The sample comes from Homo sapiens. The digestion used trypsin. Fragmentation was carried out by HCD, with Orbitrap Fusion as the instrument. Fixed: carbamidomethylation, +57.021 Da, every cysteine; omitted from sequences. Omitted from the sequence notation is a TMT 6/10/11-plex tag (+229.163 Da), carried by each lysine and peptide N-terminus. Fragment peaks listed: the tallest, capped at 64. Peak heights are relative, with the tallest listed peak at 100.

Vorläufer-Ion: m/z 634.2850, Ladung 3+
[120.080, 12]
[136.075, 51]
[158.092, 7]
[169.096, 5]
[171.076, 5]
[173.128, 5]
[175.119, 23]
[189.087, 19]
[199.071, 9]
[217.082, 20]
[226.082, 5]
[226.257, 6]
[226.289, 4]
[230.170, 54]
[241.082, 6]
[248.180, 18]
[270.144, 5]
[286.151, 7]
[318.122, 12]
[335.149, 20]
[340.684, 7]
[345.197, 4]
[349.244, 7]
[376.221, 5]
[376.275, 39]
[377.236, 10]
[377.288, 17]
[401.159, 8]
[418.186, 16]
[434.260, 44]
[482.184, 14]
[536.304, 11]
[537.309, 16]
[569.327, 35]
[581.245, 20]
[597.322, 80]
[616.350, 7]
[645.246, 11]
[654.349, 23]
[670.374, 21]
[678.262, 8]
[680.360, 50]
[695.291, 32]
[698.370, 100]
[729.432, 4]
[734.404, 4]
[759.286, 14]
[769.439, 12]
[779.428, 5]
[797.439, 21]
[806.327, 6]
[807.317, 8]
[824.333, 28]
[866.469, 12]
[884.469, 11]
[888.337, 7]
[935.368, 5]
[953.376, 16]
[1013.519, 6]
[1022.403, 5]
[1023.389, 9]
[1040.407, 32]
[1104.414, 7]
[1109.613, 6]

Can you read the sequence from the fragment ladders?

Since the precursor at m/z 634.2850 has charge 3+, its neutral mass is 1899.833 Da.

y ladder, starting at 19.018 for water plus a proton, read from the C-terminus:
y1 175.119: +156.101 = R
y2 335.149: +160.030 = C(+57.02)
y3 482.184: +147.035 = M(+15.99)
y4 645.246: +163.062 = Y
y5 759.286: +114.040 = N
y6 888.337: +129.051 = E
y8 1104.414: +216.077 = a gap that may be D + T, or E + S (this step gives no order)
Remainder from the last y ion to MH+: 796.43 = unidentified residues

b ladder, starting at 1.007 for a proton, read from the N-terminus:
b1 377.236: +376.229 = F with the terminal +229.16
b2 434.260: +57.024 = G
b3 597.322: +163.062 = Y
b4 698.370: +101.048 = T
b5 797.439: +99.069 = V
b6 884.469: +87.030 = S
b7 1013.519: +129.050 = E

Match = FGYTVSEENYM(+15.99)CR, mass (calc.) = 1899.833 Da.

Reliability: 99%
Explained peaks: y1 (175.119), y2 (335.149), y3 (482.184), y4 (645.246), y5 (759.286), y6 (888.337), y8 (1104.414), b1 (377.236), b2 (434.260), b3 (597.322), b4 (698.370), b5 (797.439), b6 (884.469), b7 (1013.519), y1-NH3 (158.092), y2-NH3 (318.122), y3-CH4SO (418.186), y4-CH4SO (581.245), y5-CH4SO (695.291), y6-CH4SO (824.333), y7-CH4SO (953.376), y8-CH4SO (1040.407), b4-H2O (680.360), b5-H2O (779.428), a1 (349.244), a3 (569.327), a4 (670.374), a5 (769.439), internal SE-CO (189.087), internal SE-H2O (199.071), internal SE (217.082), immonium F (120.080), immonium Y (136.075), whole tag (230.170)